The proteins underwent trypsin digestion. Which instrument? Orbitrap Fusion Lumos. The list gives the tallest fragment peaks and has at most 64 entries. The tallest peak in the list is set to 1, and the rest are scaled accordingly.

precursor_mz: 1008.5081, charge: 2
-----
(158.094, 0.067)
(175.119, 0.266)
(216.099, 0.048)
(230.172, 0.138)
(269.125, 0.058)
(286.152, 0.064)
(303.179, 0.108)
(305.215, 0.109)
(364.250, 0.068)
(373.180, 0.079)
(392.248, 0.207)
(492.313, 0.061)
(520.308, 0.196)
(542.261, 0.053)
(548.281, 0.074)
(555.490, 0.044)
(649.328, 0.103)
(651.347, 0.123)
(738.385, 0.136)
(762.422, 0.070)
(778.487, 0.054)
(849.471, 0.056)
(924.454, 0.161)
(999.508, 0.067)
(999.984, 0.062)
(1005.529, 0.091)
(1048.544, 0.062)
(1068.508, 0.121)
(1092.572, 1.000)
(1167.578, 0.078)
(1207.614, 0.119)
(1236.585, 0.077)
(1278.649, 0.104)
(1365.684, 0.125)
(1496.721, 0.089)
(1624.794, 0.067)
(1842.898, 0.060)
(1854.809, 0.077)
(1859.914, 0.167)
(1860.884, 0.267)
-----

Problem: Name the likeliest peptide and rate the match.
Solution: [TMTpro]-SQMSADSGVSLTSASQR
Conf.: high

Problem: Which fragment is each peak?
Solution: 175.119 is y1; 303.179 is y2; 548.281 is y5; 649.328 is y6; 762.422 is y7; 1005.529 is y10; 1092.572 is y11; 1207.614 is y12; 1278.649 is y13; 1365.684 is y14; 1496.721 is y15; 1624.794 is y16; 392.248 is b1; 520.308 is b2; 651.347 is b3; 738.385 is b4; 924.454 is b6; 1068.508 is b8; 1167.578 is b9; 158.094 is y1-17; 286.152 is y2-17; 373.180 is y3-17; 1236.585 is b10-18; 364.250 is a1; 492.313 is a2; 999.508 is precursor-18^2; 999.984 is precursor-17^2; 216.099 is internal SQ; 305.215 is intact tag

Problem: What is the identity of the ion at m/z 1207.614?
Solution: m/z 1207.614 is assigned as y12, that is, the last 12 residues (DSGVSLTSASQR), charge 1+.

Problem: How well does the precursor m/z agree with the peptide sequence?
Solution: +5.1 ppm, based on a calculated m/z of 1008.5030.